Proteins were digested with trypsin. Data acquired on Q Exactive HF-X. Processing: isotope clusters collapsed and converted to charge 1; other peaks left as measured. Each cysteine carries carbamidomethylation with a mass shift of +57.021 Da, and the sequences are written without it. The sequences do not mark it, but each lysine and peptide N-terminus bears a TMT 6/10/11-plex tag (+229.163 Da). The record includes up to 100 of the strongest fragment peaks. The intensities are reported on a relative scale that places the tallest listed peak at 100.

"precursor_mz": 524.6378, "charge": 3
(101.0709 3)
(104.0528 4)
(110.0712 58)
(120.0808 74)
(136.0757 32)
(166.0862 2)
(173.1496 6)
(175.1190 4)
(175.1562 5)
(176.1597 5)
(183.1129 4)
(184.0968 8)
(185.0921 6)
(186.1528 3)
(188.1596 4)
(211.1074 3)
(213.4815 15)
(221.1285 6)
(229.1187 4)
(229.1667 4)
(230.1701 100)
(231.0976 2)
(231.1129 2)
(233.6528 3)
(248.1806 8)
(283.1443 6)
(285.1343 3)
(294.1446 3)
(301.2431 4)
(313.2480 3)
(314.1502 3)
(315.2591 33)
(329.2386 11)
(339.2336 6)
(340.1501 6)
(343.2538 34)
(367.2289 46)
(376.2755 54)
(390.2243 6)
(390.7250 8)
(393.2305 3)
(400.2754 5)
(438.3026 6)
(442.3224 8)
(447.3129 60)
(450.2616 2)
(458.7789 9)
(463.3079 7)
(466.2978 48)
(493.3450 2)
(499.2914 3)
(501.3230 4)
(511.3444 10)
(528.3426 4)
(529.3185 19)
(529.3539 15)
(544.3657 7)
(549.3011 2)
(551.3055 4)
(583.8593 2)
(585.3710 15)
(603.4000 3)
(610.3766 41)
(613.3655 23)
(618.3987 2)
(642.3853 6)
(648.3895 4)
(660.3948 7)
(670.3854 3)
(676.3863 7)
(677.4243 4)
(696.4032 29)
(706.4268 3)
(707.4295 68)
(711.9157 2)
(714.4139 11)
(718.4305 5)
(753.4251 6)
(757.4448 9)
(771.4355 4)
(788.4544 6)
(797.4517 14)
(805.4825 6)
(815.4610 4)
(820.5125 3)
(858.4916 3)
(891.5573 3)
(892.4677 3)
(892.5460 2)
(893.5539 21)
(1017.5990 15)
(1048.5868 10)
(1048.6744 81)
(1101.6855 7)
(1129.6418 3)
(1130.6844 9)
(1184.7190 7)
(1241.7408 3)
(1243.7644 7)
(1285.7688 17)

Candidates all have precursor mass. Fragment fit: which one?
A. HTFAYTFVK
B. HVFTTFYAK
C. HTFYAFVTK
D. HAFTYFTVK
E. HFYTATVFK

Which one? B, HVFTTFYAK.

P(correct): 99%
Annotated peaks:
ion	m/z
y1	376.2755
y2	447.3129
y3	610.3766
y4	757.4448
y5	858.4916
b1	367.2289
b2	466.2978
b2^2	233.6528
b3	613.3655
b4	714.4139
b5	815.4610
b4-H2O	696.4032
b5-H2O	797.4517
a1	339.2336
a2	438.3026
a3	585.3710
imm. H	110.0712
imm. F	120.0808
imm. Y	136.0757
tag ion	230.1701